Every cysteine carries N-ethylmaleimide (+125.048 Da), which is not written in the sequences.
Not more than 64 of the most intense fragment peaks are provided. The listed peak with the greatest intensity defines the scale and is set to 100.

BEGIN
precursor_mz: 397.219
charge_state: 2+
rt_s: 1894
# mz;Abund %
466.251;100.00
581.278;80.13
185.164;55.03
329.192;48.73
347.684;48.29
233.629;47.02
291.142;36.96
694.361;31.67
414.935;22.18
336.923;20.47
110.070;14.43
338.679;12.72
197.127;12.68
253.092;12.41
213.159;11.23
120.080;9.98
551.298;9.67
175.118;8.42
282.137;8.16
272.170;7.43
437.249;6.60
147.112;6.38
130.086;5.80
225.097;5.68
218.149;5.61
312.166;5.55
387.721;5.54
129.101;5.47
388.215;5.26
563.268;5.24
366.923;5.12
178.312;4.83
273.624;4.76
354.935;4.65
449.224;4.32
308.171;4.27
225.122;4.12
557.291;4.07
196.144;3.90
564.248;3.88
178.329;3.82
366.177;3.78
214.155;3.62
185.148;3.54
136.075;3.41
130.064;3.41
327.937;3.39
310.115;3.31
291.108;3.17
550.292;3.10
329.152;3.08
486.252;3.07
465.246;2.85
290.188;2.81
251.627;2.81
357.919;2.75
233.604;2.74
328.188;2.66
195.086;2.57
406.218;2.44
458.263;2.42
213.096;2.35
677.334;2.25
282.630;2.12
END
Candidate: VLDHGPR [99%]
Molecular formula: C34H56N12O10
Calculated monoisotopic mass: 792.4242 Da
Backbone bonds with an ion: 6 of 6
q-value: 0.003
Precursor neutral mass: 792.423 Da
Order taken from the database: none
Peak identities:
175.118  y1 +R
272.170  y2 +P
329.192  y3 +G
466.251  y4 +H
233.629  y4(2+)
581.278  y5 +D
291.142  y5(2+)
694.361  y6 +L
347.684  y6(2+)
213.159  b2 +VL
328.188  b3 +D
465.246  b4 +H
312.166  y3-17
449.224  y4-17
563.268  y5-18
564.248  y5-17
282.137  y5-18(2+)
282.630  y5-17(2+)
677.334  y6-17
338.679  y6-18(2+)
185.164  a2
437.249  a4
388.215  p-18(2+)
195.086  HG internal
225.097  DH-28 internal
253.092  DH internal
310.115  DHG internal
366.177  LDH internal
110.070  imm H

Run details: The study covers Yarrowia lipolytica and Rhodotorula toruloides. Conditions of this sample: strain: IFO0880; material: cells; method: label-free data-dependent acquisition, Orbitrap Fusion Lumos. Proteins were digested with trypsin. Peptides were fragmented with HCD.